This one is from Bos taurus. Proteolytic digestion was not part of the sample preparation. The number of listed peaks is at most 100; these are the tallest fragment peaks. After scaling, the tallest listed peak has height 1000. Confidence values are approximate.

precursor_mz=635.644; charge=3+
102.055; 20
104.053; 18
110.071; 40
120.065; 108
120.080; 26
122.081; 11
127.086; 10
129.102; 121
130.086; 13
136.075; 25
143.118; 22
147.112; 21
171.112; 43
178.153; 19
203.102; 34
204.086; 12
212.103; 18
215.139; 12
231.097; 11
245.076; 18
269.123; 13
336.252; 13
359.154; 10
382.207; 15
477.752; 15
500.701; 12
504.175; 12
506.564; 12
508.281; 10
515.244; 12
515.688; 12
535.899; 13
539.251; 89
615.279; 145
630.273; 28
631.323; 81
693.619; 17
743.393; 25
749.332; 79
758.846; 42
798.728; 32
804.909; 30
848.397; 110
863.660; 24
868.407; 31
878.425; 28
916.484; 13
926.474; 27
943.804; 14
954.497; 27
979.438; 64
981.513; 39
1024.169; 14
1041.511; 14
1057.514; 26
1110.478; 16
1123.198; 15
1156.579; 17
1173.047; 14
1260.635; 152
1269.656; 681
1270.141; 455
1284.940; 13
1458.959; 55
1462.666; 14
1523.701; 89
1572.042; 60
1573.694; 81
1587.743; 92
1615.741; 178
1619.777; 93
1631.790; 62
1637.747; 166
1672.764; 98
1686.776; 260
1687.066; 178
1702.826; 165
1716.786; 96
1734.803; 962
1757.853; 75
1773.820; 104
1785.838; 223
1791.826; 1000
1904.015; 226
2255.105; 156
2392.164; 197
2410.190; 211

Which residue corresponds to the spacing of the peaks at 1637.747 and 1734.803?
With a residue mass of 97.053, proline (P) matches the gap of 97.056.

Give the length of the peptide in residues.
Peptide length = 18 residues.

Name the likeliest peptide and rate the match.
1) LGPNGLDKMMVDKDGDVT - very high, 99%

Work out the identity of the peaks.
y1-H2O: 102.055
imm(M): 104.053
y1: 120.065
a2: 143.118
b2: 171.112
int(PN): 212.103
int(GPN): 269.123
int(DKD): 359.154
b4: 382.207
y7: 749.332
y8: 848.397
b9: 926.474
y9: 979.438
b10: 1057.514
y10: 1110.478
b11: 1156.579
y14: 1523.701
y15: 1637.747
b16: 1686.776
y16-H2O: 1716.786
y16: 1734.803
a17: 1757.853
y17-H2O: 1773.820
b17: 1785.838
y17: 1791.826

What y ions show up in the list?
y1, y7, y8, y9, y10, y14, y15, y16 and y17.

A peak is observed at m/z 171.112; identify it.
Assignment for m/z 171.112: b2, i.e. the first 2 residues (LG), charge 1+.